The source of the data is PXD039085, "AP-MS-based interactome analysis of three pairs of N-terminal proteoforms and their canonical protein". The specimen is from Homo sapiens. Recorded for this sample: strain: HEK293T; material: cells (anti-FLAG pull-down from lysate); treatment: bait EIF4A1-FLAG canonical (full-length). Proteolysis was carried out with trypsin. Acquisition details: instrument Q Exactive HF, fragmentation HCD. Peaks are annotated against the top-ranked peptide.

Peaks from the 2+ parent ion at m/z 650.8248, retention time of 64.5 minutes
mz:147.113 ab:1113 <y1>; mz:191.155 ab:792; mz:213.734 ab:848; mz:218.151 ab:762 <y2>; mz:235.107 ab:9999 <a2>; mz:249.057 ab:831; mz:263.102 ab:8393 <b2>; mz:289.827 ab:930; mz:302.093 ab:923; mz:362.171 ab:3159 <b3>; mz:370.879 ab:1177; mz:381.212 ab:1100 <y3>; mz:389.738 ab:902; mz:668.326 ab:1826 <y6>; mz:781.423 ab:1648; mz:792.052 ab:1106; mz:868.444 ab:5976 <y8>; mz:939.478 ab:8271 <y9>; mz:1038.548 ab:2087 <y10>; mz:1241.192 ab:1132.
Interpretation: DFVASIDATYAK [0.99]
Molecular formula: C59H89N13O20 | Calculated mass: 1299.6347 Da | Species: Homo sapiens | Neutral mass: 1299.635 Da | Stretches of unproven order: D1-F2, S5-I6, D7-T9